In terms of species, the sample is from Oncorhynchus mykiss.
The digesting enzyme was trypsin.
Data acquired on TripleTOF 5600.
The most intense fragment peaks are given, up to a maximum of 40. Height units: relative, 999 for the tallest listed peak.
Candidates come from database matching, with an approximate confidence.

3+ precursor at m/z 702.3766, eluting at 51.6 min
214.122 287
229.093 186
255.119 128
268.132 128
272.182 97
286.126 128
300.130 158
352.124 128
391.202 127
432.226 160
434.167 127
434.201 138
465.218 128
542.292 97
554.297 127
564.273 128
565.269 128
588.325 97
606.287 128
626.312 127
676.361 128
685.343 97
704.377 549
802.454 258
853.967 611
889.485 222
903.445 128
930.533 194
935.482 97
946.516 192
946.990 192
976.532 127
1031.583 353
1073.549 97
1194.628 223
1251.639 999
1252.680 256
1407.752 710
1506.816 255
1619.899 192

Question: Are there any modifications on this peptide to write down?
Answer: No modification to report.

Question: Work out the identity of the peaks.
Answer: b2 214.122, NN internal 229.093, NNA internal 300.130, y4 432.226, y5 588.325, y13(2+) 704.377, y7 802.454, y16(2+) 853.967, y17(2+) 889.485, y8 930.533, y18(2+) 946.516, y9 1031.583, y10 1194.628, y11 1251.639, y13 1407.752, y14 1506.816, y15 1619.899

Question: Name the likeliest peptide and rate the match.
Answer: VNNASLVGVGYTQTLRPGMK
Est. probability: 99%
Other contenders: n/a

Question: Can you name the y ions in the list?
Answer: y4, y5, y7, y8, y9, y10, y11, y13, y14, y15, y16, y17 and y18.

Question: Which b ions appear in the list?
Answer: b2.